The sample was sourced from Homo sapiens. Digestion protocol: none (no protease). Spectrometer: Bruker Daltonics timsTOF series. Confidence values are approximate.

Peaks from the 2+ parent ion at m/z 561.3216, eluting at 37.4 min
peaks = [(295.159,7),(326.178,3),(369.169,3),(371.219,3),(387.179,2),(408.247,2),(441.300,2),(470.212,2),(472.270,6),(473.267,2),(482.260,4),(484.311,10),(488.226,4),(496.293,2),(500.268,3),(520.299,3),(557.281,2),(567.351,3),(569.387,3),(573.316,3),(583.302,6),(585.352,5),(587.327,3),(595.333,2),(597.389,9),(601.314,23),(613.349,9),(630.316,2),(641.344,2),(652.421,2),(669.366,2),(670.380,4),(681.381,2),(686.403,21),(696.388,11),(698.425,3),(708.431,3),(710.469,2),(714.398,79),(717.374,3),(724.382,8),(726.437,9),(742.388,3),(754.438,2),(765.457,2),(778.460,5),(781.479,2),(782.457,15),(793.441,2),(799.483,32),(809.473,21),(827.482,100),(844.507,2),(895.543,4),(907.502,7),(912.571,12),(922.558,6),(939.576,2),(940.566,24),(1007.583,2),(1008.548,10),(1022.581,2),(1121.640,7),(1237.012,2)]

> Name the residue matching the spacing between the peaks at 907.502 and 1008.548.
The distance between the peaks is 101.046, which fits the residue mass of threonine (T), 101.048.

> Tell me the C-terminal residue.
Y, tyrosine.

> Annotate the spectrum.
- y2+ +LY, 295.16
- y3+ +L, 408.25
- y6+ +KEL, 778.46
- y7+ +E, 907.50
- y8+ +T, 1008.55
- b4+, 472.27
- b5+ +E, 601.31
- b6+ +L, 714.40
- b7+ +L, 827.48
- b8+ +L, 940.57
- b5-H2O+, 583.30
- b6-H2O+, 696.39
- b7-H2O+, 809.47
- b8-H2O+, 922.56
- a5+, 573.32
- a6+, 686.40
- a7+, 799.48
- a8+, 912.57
- prec+, 1121.64
- internal EKE-H2O, 369.17
- internal KEL, 371.22
- internal EKE, 387.18
- internal KELL, 484.31
- internal TEKE, 488.23
- internal EKEL, 500.27
- b4+ iso1, 473.27

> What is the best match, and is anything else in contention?
LTEKELLLY
Conf.: confident, 99%

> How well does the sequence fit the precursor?
Theoretical m/z 561.3263; mass error -8.3 ppm.

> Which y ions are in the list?
y2, y3, y6, y7 and y8.

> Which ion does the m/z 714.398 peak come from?
At m/z 714.398 the ion is b6+, which denotes the first 6 residues (LTEKEL), charge 1+.